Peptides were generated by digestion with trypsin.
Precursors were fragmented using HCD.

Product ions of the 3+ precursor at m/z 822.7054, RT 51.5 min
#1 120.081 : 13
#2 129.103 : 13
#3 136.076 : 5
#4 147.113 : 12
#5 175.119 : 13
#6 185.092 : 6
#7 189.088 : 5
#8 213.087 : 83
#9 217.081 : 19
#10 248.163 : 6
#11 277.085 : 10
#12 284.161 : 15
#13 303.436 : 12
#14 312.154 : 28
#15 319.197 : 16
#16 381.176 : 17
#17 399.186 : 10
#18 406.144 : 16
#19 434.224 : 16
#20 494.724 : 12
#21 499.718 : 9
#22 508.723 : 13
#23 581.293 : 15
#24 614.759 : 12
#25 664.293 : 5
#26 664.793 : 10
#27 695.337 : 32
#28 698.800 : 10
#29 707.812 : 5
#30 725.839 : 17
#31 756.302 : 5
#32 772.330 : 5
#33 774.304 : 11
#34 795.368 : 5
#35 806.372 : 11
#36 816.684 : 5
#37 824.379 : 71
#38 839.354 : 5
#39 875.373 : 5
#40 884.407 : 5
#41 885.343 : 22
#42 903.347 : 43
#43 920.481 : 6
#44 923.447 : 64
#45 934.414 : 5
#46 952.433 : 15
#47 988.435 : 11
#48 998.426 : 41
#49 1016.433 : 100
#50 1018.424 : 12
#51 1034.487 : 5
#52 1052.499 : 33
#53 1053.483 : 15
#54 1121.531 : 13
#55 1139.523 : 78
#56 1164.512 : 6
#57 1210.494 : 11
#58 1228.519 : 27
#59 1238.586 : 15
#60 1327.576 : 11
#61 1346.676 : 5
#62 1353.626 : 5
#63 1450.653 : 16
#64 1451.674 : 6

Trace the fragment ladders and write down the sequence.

With a charge of 3+, the precursor at m/z 822.7054 amounts to 2465.094 Da as a neutral molecule.

y series, reading in from the C-terminus, initial value water plus a proton (19.018):
y1 147.113: +128.095 = K
y2 248.163: +101.050 = T
y3 319.197: +71.034 = A
y4 434.224: +115.027 = D
y5 581.293: +147.069 = F
y6 695.337: +114.044 = N
y7 824.379: +129.042 = E
y8 923.447: +99.068 = V
y9 1052.499: +129.052 = E
y10 1139.523: +87.024 = S
y11 1238.586: +99.063 = V
y12 1353.626: +115.040 = D
Taking the last y ion from MH+ leaves 1112.48 = an unassigned stretch

b series read N-terminus first; origin at a proton (1.007):
b? 774.304: +773.297 = an unassigned stretch
b? 903.347: +129.043 = E
b? 1016.433: +113.086 = L/I
b? 1228.519: +212.086 = a mass that would fit D + P
b? 1327.576: +99.057 = V

Given the precursor mass, the b ion at 1016.433 and the y ion at 1353.626 break bonds that are 97.05 apart: P

What the steps support is [773.297]ELPDVSEVENFDATK; they leave the rest open. Leu and Ile weigh the same, so both are written L.

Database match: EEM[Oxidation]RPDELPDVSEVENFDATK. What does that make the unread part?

Gap 773.297 -> EEM[Oxidation]RPD (773.301)
The peptide's calculated mass is 2465.090 Da.

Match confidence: 99%
Interpreted peaks:
y1	147.113
y2	248.163
y3	319.197
y4	434.224
y5	581.293
y6	695.337
y7	824.379
y8	923.447
y9	1052.499
y10	1139.523
y11	1238.586
y12	1353.626
y13	1450.653
y13++	725.839
b6	774.304
b7	903.347
b8	1016.433
b8++	508.723
b10	1228.519
b10++	614.759
b11	1327.576
b11++	664.293
b12++	707.812
b13++	772.330
y1-H2O	129.103
y7-H2O	806.372
y9-H2O	1034.487
y10-H2O	1121.531
b6-H2O	756.302
b7-CH4SO	839.354
b7-H2O	885.343
b8-CH4SO	952.433
b8-H2O	998.426
b8-H2O++	499.718
b10-CH4SO	1164.512
b10-H2O	1210.494
b12-H2O++	698.800
b16-H2O++	934.414
a8	988.435
PD-CO internal	185.092
SE-CO internal	189.088
PD internal	213.087
SE internal	217.081
EM[Oxidation] internal	277.085
PDV internal	312.154
PDVS internal	399.186
Imm-F	120.081